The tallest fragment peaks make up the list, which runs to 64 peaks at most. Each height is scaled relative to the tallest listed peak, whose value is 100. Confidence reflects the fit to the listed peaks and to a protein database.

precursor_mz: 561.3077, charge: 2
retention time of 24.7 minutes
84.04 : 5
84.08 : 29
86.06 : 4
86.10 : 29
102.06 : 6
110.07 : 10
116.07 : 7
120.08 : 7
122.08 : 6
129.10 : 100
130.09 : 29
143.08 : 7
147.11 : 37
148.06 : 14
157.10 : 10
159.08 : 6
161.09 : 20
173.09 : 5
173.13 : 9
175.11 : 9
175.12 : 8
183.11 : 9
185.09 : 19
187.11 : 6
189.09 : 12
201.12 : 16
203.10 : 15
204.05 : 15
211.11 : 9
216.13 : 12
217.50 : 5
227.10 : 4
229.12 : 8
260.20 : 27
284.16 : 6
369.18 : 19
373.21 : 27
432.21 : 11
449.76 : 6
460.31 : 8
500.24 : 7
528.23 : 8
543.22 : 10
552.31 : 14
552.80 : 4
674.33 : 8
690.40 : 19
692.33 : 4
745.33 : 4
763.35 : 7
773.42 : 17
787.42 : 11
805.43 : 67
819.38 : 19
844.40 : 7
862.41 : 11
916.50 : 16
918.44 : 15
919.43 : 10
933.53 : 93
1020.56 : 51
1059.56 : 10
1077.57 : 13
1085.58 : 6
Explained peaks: y1 at 147.11, y2 at 260.20, y4 at 460.31, y6 at 690.40, y7 at 805.43, y8 at 933.53, y9 at 1020.56, b2 at 189.09, b4 at 432.21, b7 at 763.35, b8 at 862.41, y1-H2O at 129.10, y1-NH3 at 130.09, y7-H2O at 787.42, y8-NH3 at 916.50, b7-H2O at 745.33, b8-H2O at 844.40, a2 at 161.09, internal-TV-CO at 173.13, internal-TV-H2O at 183.11, internal-TV at 201.12, internal-SK at 216.13, imm. E-H2O at 84.04, imm. K-NH3 at 84.08, imm. L/I at 86.10, imm. E at 102.06
Candidate: TSKDTETVLK - near certain, 99%
Modified residues: none | Calculated monoisotopic mass: 1120.5976 Da | Precursor mass error: +2.9 ppm | Bond coverage: 8 of 9 | From protein: ADP-ribosylation factor GTPase-activating protein 3 (ARFGAP3, Q9NP61) | Protein positions: 383-392 | Observed mass: 1120.601 Da | Residues the ladder does not order: T5-E6

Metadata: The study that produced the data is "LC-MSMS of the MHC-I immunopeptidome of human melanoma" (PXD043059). The sample derives from Homo sapiens. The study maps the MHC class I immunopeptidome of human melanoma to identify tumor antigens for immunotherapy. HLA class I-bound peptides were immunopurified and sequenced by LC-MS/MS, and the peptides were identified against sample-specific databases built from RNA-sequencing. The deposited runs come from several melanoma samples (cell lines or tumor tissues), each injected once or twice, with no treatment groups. Sample details: extract: MHC class I immunoprecipitated peptides. Undigested sample; no protease applied. MS/MS acquired on orbitrap.